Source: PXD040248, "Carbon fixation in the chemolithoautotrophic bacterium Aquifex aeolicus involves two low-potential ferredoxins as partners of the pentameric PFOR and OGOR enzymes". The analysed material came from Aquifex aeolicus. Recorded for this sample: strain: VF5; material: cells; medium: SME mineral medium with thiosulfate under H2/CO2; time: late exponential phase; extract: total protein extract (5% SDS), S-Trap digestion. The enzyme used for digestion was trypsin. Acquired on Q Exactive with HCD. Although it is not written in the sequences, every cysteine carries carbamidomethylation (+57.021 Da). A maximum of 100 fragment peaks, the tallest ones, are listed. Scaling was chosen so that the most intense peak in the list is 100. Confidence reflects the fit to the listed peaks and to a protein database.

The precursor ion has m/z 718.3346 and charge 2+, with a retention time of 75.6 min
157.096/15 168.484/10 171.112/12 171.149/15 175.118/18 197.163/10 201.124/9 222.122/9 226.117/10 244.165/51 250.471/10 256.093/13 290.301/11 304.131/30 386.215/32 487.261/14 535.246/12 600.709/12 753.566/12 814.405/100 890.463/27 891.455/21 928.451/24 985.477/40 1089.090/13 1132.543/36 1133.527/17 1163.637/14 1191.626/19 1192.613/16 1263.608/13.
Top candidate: GVM[Oxidation]FGNPETTPGGR (confident)
Modified residues: oxidation on M3
Formula: C60H94N18O21S
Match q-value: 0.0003
Protein: Protein RecA (recA, O67905)
Protein's organism: Aquifex aeolicus
Residues whose order the peaks leave open: G1-V2, P7-T9, P11-G13
Fragment matches: {"b2": 157.096, "y1": 175.118, "b3": 304.131, "y4": 386.215, "y5": 487.261, "y8": 814.405, "y9": 928.451, "y10": 985.477, "y11": 1132.543}